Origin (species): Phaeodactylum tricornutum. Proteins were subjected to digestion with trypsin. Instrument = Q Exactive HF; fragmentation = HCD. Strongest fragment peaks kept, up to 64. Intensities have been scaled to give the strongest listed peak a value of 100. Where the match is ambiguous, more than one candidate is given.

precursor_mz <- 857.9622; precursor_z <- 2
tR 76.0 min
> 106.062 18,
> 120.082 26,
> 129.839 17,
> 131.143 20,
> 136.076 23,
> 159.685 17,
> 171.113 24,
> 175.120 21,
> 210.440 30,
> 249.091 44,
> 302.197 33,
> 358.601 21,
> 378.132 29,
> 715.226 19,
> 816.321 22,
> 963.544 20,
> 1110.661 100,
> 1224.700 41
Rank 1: TM(+15.99)EINPQNSIIVALR, probable, 90%
Molecular formula: C73H127N21O24S
Intensity explained: 49%
Bonds covered: 5 of 14
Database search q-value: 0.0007
Taxon: Phaeodactylum tricornutum
Observed mass: 1713.910 Da
Residues the ladder does not order: T1-M2, P6-L14
Peaks accounted for: y1 (175.120) | y10 (1110.661) | y11 (1224.700) | b2 (249.091) | b3 (378.132) | VA internal (171.113)